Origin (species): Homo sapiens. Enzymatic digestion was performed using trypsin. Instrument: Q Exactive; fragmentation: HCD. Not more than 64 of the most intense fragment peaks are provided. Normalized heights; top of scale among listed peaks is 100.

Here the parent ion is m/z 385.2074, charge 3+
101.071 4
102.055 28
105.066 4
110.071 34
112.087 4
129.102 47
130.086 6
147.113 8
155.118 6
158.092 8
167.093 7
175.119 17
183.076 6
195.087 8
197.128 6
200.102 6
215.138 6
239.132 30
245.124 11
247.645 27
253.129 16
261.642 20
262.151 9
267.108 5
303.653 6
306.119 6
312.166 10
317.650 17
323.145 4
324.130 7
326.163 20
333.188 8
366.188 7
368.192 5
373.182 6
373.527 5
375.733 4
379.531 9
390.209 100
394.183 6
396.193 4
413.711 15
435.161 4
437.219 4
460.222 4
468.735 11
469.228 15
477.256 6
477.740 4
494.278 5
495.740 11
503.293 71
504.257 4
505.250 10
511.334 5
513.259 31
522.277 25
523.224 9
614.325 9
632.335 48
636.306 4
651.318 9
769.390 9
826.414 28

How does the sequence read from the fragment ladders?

The precursor has m/z 385.2074 and charge 3+, which gives a neutral mass of 1152.600 Da.

Reading the y ions from the C-terminus, with water plus a proton (19.018) as the start:
y1 175.119: +156.101 = R
y2 262.151: +87.032 = S
y3 333.188: +71.037 = A
y4 390.209: +57.021 = G
y5 503.293: +113.084 = L/I
y6 632.335: +129.042 = E
y7 769.390: +137.055 = H
y8 826.414: +57.024 = G
From the end of the y ladder to the whole peptide (MH+): 327.19 = a gap (residues unknown)

The b ions, taken from the N-terminus, build up from a proton (1.007):
b ion 522.277: +521.270 = a gap (residues unknown)
b ion 651.318: +129.041 = E

Partial sequence: [327.19 Da]GHELGASR. L = Leu or Ile.

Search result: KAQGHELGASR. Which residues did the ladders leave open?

KAQ weighs 327.191, for the gap of 327.19.
The peptide's calculated mass is 1152.600 Da.

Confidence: high, 99%
Interpreted peaks: y1 175.119, y2 262.151, y3 333.188, y4 390.209, y5 503.293, y6 632.335, y7 769.390, y8 826.414, y8^2 413.711, y9^2 477.740, y10^2 513.259, b5 522.277, b5^2 261.642, b6 651.318, b6^2 326.163, y1-NH3 158.092, y2-NH3 245.124, y4-NH3 373.182, y6-H2O 614.325, y9-H2O^2 468.735, y9-NH3^2 469.228, y10-H2O^2 504.257, b4-NH3 368.192, b5-NH3 505.250, b5-NH3^2 253.129, b6-NH3^2 317.650, precursor-NH3^3 379.531, int GH-CO 167.093, int GH 195.087, int AQ 200.102, int HE 267.108, int GHE-H2O 306.119, int QGH 323.145, int GHE 324.130, int AQGH 394.183, immonium Q 101.071, immonium E 102.055, immonium H 110.071, immonium R-NH3 112.087